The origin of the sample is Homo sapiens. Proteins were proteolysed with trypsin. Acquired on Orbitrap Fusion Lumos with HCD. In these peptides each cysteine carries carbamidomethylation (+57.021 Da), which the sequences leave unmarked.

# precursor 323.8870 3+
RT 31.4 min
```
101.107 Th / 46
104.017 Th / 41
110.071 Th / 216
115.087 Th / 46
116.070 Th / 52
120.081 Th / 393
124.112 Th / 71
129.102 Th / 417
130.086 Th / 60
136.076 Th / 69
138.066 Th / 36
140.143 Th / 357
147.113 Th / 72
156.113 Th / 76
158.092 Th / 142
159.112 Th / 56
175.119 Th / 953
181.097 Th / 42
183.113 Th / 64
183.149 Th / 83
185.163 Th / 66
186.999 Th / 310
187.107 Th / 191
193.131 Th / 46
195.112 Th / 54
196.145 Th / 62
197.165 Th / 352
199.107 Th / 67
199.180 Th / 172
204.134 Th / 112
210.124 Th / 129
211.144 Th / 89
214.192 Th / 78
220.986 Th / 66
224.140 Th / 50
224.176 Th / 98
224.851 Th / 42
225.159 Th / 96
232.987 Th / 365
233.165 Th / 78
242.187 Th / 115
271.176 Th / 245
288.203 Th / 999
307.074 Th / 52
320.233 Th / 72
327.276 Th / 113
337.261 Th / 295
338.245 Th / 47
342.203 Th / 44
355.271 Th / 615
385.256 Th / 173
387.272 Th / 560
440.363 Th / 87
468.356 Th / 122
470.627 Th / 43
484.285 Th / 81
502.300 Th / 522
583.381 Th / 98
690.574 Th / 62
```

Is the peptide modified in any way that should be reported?
No, none.

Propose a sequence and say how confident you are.
KLIIDVIR
ID confidence: 99%
Could also be: none found

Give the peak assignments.
288.203 -> y(2); 175.119 -> y(1); 355.271 -> b(3); 387.272 -> y(3); 502.300 -> y(4); 337.261 -> b(3)-H2O; 271.176 -> y(2)-NH3; 158.092 -> y(1)-NH3; 468.356 -> b(4); 242.187 -> b(2); 327.276 -> a(3); 224.176 -> b(2)-H2O; 583.381 -> b(5); 225.159 -> b(2)-NH3; 440.363 -> a(4); 484.285 -> y(4)-H2O; 214.192 -> a(2); 338.245 -> b(3)-NH3; 101.107 -> a(1); 342.203 -> IID internal

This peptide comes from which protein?
Ras GTPase-activating-like protein IQGAP2 (IQGAP2, Q13576), residues 1305 to 1312.